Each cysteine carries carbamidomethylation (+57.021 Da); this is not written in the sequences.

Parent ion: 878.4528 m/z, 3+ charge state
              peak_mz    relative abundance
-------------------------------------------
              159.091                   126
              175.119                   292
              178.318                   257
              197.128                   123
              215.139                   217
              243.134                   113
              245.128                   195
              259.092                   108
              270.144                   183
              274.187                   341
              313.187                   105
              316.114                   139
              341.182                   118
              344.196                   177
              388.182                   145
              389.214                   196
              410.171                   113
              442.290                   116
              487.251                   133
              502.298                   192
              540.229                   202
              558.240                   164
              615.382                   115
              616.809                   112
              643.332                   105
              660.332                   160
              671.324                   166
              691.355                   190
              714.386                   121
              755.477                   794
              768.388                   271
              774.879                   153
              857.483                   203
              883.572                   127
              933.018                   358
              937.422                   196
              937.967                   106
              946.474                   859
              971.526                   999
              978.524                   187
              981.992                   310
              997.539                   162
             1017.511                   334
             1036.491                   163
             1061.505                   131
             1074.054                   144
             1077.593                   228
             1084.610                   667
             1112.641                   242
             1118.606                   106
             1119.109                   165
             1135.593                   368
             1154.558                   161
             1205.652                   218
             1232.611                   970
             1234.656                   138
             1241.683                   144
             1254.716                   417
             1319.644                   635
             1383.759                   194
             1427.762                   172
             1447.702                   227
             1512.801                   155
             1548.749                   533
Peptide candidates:
#1 VSTAQIAAPFVTQSPVVMDCKLDR | 99%
Modified residues: only the fixed ones; Theoretical neutral mass: 2632.3353 Da; Error: +0.5 ppm; Measured neutral mass: 2632.337 Da; Peptide ends: one end was not made by the enzyme; Residues whose order the peaks leave open: V1-Q5, P9-V11, P15-V16, M18-D19, C20-D23
Peak annotations:
y1: 175.119
b3-H2O: 270.144
int(AQI): 313.187
b4-H2O: 341.182
int(PFV): 344.196
int(STAQ): 388.182
b5: 487.251
y10(2+): 616.809
y11(2+): 660.332
y5: 691.355
y13(2+): 774.879
y7: 937.422
y16-NH3(2+): 937.967
y16(2+): 946.474
y17(2+): 981.992
y18(2+): 1017.511
y8: 1036.491
y19(2+): 1074.054
y10: 1232.611
y11: 1319.644
y12: 1447.702
y13: 1548.749

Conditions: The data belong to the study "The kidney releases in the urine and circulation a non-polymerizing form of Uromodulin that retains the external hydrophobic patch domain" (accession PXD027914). Digestion protease: trypsin. Tandem mass spectra were obtained by HCD.